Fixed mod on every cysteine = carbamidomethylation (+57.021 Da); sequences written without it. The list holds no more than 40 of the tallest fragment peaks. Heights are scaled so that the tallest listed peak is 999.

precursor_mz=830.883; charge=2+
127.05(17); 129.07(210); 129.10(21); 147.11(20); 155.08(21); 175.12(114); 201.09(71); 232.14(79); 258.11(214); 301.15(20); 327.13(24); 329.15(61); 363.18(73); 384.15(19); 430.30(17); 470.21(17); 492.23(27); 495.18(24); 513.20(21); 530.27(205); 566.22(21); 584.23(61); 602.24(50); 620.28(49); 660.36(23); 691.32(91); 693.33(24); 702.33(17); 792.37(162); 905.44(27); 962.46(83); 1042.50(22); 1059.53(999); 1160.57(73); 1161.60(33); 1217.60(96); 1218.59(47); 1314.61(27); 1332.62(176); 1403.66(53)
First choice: GAEADGTPGLTAQEGMR
Probability correct: 99%
Modifications: none
Chemical formula: C66H109N21O27S
Explained intensity: 86%
From protein: Uncharacterized protein (MXAN_4912, Q1D2Q4)
Neutral mass: 1659.751 Da
Order not shown by the fragments: G1-A2, P8-G9, G15-M16
Interpreted peaks:
127.05(17) none; 129.07(210) b2; 129.10(21) none; 147.11(20) none; 155.08(21) int(PG); 175.12(114) y1; 201.09(71) int(AE); 232.14(79) none; 258.11(214) b3; 301.15(20) a4; 327.13(24) none; 329.15(61) b4; 363.18(73) y3; 384.15(19) none; 430.30(17) none; 470.21(17) none; 492.23(27) y4; 495.18(24) none; 513.20(21) none; 530.27(205) y10^2; 566.22(21) none; 584.23(61) b7-H2O; 602.24(50) b7; 620.28(49) y5; 660.36(23) none; 691.32(91) y6; 693.33(24) y14-H2O^2; 702.33(17) y14^2; 792.37(162) y7; 905.44(27) y8; 962.46(83) none; 1042.50(22) y10-NH3; 1059.53(999) y10; 1160.57(73) y11; 1161.60(33) none; 1217.60(96) y12; 1218.59(47) none; 1314.61(27) y13-H2O; 1332.62(176) y13; 1403.66(53) y14

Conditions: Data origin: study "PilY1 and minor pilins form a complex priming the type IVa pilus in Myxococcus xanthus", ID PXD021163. The material is from Myxococcus xanthus DK 1622. The sample: strain: DK1622 derivative. The digestion used trypsin. Tandem mass spectra were obtained on Q Exactive.